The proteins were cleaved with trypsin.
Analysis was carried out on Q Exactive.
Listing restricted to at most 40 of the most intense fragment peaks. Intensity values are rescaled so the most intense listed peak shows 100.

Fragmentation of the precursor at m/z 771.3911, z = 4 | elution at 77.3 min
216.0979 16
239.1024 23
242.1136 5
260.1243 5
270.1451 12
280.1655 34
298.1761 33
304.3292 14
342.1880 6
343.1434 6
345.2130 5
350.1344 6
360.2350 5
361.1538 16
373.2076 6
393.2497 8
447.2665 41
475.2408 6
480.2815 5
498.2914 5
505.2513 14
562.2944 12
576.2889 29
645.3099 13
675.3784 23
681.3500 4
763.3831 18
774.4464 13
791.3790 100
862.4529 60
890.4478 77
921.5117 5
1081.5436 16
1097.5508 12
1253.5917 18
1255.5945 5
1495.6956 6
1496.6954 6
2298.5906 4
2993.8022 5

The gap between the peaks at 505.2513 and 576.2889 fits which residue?
The match is alanine (A): gap 71.0376, residue mass 71.0371.

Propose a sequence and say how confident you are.
- RNAYASQVPLSISSLNQGDC[Carbamidomethyl]FVLDSGRK: almost certain

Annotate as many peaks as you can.
* 360.2350 = y3 +GRK
* 447.2665 = y4 +S
* 562.2944 = y5 +D
* 675.3784 = y6 +L
* 774.4464 = y7 +V
* 921.5117 = y8 +F
* 1081.5436 = y9 +C[Carbamidomethyl]
* 1253.5917 = y11 +GD
* 1495.6956 = y13 +NQ
* 342.1880 = b3 +RNA
* 505.2513 = b4 +Y
* 576.2889 = b5 +A
* 791.3790 = b7 +SQ
* 890.4478 = b8 +V
* 645.3099 = b6-18
* 763.3831 = a7
* 862.4529 = a8
* 216.0979 = internal SQ
* 280.1655 = internal PLS-18
* 298.1761 = internal PLS
* 498.2914 = internal PLSIS
* 1496.6954 = y13 M+1

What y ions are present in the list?
y3, y4, y5, y6, y7, y8, y9, y11 and y13.